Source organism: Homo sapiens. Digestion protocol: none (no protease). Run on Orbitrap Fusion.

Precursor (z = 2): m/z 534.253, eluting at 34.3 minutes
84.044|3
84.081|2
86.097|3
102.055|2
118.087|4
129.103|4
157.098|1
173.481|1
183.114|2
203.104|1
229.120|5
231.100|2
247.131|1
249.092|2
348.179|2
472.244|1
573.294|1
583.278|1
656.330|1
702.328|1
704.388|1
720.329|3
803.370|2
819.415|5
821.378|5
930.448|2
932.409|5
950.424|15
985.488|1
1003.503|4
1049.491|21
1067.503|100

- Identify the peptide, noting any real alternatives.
  1) M(+15.99)TDDKITEV	secure

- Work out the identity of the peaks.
    118.087 y(1)
  247.131 y(2)
  348.179 y(3)
  704.388 y(6)
  819.415 y(7)
  249.092 b(2)
  720.329 b(6)
  821.378 b(7)
  950.424 b(8)
  229.120 y(2)-H2O
  656.330 b(6)-CH4SO
  803.370 b(7)-H2O
  932.409 b(8)-H2O
  1067.503 precursor
  472.244 int DDKI
  84.044 imm E-H2O
  84.081 imm K-NH3
  86.097 imm L/I
  102.055 imm E

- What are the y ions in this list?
  y1, y2, y3, y6 and y7.

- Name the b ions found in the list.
  b2, b6, b7 and b8.

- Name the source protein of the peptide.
  Proliferation marker protein Ki-67 (MKI67, P46013), residues 1971 to 1979.